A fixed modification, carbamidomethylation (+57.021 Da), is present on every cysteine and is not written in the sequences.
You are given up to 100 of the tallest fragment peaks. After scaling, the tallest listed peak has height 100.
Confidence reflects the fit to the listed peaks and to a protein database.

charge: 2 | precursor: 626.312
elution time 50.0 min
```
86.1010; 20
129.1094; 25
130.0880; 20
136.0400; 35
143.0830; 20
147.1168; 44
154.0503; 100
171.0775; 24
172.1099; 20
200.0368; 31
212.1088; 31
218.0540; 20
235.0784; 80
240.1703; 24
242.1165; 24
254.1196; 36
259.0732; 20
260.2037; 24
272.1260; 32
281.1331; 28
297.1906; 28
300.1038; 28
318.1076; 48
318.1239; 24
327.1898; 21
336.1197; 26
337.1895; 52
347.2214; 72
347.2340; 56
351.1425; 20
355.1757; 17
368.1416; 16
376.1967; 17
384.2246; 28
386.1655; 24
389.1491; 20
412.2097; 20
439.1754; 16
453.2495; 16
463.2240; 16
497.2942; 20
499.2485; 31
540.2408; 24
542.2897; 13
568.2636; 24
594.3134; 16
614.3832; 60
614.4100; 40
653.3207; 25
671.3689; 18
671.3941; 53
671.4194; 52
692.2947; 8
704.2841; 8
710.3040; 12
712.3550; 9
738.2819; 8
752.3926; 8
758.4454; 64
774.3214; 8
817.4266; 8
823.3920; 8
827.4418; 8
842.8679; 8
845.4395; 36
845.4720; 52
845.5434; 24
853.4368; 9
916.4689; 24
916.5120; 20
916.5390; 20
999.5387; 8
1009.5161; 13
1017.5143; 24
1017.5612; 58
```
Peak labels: 347.2340: y3 +SLK; 614.3832: y6 +PGI; 671.4194: y7 +G; 758.4454: y8 +S; 845.4720: y9 +S; 916.5120: y10 +A; 1017.5612: y11 +T; 235.0784: b2 +SM(ox); 336.1197: b3 +T; 130.0880: y1-NH3; 999.5387: y11-H2O; 171.0775: b2-CH4SO; 272.1260: b3-CH4SO; 318.1076: b3-H2O; 389.1491: b4-H2O; 774.3214: b9-H2O; 242.1165: int SGP
Leading candidate: SM(ox)TASSGPGISLK (prob. 0.99)
PTMs: oxidation on M2; Calculated monoisotopic mass: 1250.6177 Da

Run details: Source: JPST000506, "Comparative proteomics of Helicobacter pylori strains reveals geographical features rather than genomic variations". Conditions of this sample: organism: Helicobacter pylori. Proteolytic enzyme: trypsin.